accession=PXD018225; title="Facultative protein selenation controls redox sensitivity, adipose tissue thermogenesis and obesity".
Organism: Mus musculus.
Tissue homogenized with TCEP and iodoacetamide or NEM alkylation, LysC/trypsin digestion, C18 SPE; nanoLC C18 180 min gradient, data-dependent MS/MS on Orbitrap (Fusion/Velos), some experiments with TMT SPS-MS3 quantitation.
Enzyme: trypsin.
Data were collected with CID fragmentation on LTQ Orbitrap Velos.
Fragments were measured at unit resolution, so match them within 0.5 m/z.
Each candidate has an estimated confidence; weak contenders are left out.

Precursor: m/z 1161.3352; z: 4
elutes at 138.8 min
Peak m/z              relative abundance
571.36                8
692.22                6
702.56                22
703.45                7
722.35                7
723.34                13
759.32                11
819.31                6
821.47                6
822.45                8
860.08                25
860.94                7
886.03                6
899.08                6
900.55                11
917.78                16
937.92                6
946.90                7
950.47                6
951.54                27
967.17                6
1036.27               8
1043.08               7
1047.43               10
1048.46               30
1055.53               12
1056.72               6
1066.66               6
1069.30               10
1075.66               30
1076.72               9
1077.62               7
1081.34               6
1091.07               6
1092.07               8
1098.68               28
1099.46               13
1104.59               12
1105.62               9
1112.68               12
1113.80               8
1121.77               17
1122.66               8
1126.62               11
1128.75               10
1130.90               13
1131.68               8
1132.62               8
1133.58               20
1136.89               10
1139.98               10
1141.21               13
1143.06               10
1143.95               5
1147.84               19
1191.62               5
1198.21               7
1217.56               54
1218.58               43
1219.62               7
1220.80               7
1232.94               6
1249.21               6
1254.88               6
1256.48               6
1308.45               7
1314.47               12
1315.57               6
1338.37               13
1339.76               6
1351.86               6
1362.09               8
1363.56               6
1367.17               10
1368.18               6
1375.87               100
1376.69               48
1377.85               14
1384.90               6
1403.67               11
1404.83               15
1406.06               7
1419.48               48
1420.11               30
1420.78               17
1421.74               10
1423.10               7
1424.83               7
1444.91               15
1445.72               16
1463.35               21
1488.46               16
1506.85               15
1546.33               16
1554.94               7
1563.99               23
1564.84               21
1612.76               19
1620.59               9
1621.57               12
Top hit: [TMT6plex]-VQADEQFGIWLDSSSPEQTVPYLWSEETPTTPIGQAIHR (confidence 90%)
Modified residues: a TMT 6/10/11-plex tag on the N-terminus; Calculated monoisotopic mass: 4641.2866 Da; Precursor error: +5.4 ppm; Intensity explained: 33%; Backbone bonds with an ion: 10 of 38; Protein's organism: Mus musculus; Observed mass: 4641.312 Da; Residues whose order the peaks leave open: V1-Q6, D12-S14, P16-V20, P21-E26, E27-R39
What each peak is:
mz,ion
1420.78,y13
1098.68,y19 2+
1375.87,y24 2+
917.78,y24 3+
1419.48,y25 2+
1563.99,y28 2+
1620.59,y29 2+
900.55,b6
1047.43,b7
1104.59,b8
1217.56,b9
1403.67,b10
1075.66,y10-H2O
1076.72,y10-H2O iso1
1105.62,b8 iso1
1218.58,b9 iso1
1421.74,y13 iso1